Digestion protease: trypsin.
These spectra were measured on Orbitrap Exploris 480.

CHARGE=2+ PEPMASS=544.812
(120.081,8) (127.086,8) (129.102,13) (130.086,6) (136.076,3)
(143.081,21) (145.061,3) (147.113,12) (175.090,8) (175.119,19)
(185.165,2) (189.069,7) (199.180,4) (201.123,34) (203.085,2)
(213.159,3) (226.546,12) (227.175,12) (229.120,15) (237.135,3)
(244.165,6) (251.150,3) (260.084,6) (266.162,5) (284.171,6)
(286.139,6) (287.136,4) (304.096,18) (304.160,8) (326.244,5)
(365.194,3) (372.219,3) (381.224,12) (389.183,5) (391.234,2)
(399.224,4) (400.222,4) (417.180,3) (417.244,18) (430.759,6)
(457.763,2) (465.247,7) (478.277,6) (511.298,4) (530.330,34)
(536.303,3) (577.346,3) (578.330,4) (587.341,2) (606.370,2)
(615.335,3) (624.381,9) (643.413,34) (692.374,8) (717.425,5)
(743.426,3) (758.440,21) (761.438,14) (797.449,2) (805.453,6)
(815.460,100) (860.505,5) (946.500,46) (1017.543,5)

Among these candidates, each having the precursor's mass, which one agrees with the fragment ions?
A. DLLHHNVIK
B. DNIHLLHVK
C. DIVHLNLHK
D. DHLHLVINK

The answer is C, DIVHLNLHK. For the b and y ions, the match counts are 4 for A, 1 for B, 13 for C and 1 for D.

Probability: 0.99
Peak annotations: a2 201.123, b2 229.120, y6 761.438, y1-H2O 129.102, y6++ 381.224, y1 147.113, y5 624.381, b6 692.374, b4 465.247, b7 805.453, y1-NH3 130.086, y7++ 430.759, internal HLNL 478.277, y2 284.171, y7 860.505, y2-H2O 266.162, y4 511.298, b5 578.330, internal HLN 365.194, prec-NH3++ 536.303